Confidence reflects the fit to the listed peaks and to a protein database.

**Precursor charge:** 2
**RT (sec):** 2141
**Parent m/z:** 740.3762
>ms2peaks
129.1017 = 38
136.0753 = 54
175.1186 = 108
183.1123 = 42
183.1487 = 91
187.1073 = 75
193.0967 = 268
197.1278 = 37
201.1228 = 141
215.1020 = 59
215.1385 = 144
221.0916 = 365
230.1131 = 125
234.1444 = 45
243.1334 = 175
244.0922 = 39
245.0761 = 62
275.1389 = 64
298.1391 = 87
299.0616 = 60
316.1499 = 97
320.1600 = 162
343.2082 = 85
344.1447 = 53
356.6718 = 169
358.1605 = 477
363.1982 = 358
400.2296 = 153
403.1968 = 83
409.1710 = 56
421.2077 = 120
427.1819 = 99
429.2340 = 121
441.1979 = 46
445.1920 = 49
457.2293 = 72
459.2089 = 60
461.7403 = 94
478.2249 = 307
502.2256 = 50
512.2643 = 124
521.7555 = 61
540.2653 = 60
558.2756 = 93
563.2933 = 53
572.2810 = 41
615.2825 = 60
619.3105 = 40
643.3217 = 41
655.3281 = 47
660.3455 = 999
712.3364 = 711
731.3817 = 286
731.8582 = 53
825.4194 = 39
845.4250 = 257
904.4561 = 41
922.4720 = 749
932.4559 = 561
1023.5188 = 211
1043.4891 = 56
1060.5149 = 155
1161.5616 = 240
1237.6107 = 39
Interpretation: IEDVTPIPHDSTR
Confidence: almost certain, 99%
Molecular formula: C63H102N18O23
Calculated mass: 1478.7365 Da
Precursor mass error: +0.9 ppm
Order taken from the database: I1-E2, S11-T12
Peak annotations: 922.4720 [y8] | 712.3364 [y6] | 358.1605 [b3] | 363.1982 [y3] | 478.2249 [y4] | 1023.5188 [y9] | 243.1334 [b2] | 356.6718 [y6 2+] | 215.1385 [a2] | 201.1228 [int(VT)] | 512.2643 [y9 2+] | 429.2340 [a4] | 175.1186 [y1] | 316.1499 [int(DVT)] | 461.7403 [y8 2+] | 558.2756 [b5] | 298.1391 [int(DVT-H2O)] | 187.1073 [int(DV-CO)] | 457.2293 [b4] | 245.0761 [int(ED)] | 540.2653 [b5-H2O] | 615.2825 [y5] | 215.1020 [int(DV)] | 344.1447 [int(EDV)] | 731.8582 [parent-NH3 2+] | 445.1920 [int(EDVT)] | 655.3281 [b6] | 183.1123 [int(VT-H2O)] | 904.4561 [y8-H2O] | 619.3105 [y11 2+] | 1237.6107 [y11] | 825.4194 [y7]

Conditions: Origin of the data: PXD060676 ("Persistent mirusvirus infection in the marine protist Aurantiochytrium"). Proteins were digested with trypsin. Spectra from Orbitrap Fusion Lumos, fragmentation method HCD.